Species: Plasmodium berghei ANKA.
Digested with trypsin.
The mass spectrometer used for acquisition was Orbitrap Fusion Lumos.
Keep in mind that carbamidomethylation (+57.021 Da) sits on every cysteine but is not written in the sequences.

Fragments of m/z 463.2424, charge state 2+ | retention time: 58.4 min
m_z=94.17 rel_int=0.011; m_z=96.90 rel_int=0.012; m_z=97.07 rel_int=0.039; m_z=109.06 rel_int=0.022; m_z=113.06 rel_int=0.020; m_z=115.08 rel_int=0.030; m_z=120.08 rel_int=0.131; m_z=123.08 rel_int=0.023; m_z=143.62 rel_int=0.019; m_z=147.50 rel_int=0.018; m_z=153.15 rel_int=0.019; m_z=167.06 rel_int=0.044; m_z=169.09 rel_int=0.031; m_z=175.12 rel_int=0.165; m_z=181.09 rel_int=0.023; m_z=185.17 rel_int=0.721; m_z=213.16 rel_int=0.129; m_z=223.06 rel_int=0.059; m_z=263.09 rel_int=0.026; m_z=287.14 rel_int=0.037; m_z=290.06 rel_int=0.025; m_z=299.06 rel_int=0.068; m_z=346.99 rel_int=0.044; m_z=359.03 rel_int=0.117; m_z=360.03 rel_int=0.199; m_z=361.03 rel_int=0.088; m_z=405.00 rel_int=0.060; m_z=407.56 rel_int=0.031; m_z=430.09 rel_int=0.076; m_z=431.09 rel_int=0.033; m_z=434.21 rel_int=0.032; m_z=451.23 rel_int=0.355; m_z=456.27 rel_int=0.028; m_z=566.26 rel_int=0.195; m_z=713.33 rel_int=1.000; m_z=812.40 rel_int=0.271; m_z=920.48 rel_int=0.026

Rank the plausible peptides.
IVFDFER (0.99)

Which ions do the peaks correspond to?
ion	m/z
Imm-F	120.08
y1+	175.12
a2+	185.17
b2+	213.16
y2-NH3+	287.14
y3-NH3+	434.21
y3+	451.23
y4+	566.26
y5+	713.33
y6+	812.40

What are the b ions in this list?
b2.

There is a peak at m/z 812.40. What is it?
mz=812.40; ion=y6+; description=the last 6 residues (VFDFER), charge 1+

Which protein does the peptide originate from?
Dynein heavy chain, putative (PBANKA_0416100, A0A509AED0), residues 3748 to 3754.

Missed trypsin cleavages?
No site was missed.